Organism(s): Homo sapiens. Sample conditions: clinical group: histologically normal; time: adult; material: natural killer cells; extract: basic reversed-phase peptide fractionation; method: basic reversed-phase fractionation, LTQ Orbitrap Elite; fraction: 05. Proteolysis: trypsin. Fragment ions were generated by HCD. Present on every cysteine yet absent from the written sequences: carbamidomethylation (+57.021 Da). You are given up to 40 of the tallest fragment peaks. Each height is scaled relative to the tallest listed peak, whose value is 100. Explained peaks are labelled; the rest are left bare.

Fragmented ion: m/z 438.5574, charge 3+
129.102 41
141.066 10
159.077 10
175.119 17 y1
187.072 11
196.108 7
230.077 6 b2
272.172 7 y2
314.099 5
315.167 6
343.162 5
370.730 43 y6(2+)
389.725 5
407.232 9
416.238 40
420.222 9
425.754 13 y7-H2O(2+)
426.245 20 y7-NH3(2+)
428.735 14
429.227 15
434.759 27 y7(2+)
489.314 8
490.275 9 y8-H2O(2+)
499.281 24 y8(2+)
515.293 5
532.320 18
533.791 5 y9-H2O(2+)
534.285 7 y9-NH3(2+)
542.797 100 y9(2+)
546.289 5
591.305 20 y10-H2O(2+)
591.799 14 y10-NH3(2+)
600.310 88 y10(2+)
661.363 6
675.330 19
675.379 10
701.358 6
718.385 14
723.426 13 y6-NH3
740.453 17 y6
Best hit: (carb)-ADSEQPSKRPR (confidence 99%)
Modified residues: carbamylation on the N-terminus
Molecular formula: C52H88N20O20
Calculated monoisotopic mass: 1312.6484 Da
Explained intensity: 61%
Protein match: Deoxynucleoside triphosphate triphosphohydrolase SAMHD1 (SAMHD1, Q9Y3Z3)
Taxon: Homo sapiens